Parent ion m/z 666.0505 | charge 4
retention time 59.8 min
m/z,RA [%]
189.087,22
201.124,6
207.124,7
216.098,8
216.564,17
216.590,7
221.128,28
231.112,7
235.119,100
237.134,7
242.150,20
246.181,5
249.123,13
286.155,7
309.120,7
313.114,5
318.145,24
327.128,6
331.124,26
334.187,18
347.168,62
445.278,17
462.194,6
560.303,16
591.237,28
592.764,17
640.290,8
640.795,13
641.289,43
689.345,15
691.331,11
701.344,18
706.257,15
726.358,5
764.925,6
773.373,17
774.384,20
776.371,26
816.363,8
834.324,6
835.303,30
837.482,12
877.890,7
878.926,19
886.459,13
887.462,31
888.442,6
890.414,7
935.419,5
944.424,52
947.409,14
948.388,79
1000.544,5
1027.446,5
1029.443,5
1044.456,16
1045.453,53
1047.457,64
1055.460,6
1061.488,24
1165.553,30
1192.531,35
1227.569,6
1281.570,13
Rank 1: STFTGADNIAMRDPHVIEDEN[Deamidated]GDR
How sure: 90%
PTMs: deamidation on N21 | Precursor mass error: -1.6 ppm | Explained intensity: 35% | Bond coverage: 11 of 23 | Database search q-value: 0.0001 | Protein: Levansucrase (ftf, P11701) | Protein positions: 388-411 | Species: Streptococcus mutans | Precursor neutral mass: 2660.173 Da | Order taken from the database: S1-T2, F3-I9, A10-D13, G22-R24
Assigned peaks:
| m/z | ion |
|---|---|
| 189.087 | b2 |
| 318.145 | b3-18 |
| 334.187 | int PHV |
| 347.168 | y3 |
| 462.194 | y4 |
| 591.237 | y5 |
| 592.764 | y10^2 |
| 641.289 | y11^2 |
| 706.257 | y6 |
| 835.303 | y7 |
| 877.890 | y15^2 |
| 948.388 | y8 |
| 1029.443 | y9-18 |
| 1047.457 | y9 |
| 1281.570 | y11 |

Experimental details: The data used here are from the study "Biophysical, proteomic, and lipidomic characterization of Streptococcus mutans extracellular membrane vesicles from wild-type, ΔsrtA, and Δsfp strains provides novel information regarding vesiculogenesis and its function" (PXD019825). The sample was sourced from Streptococcus mutans serotype C. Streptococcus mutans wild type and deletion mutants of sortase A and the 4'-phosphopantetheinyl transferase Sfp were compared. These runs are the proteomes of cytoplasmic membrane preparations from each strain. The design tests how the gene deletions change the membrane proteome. Sample conditions: material: cytoplasmic membrane; medium: Terleckyj defined medium; genotype: srtA deletion. The proteins underwent trypsin digestion. Spectra from Q Exactive HF.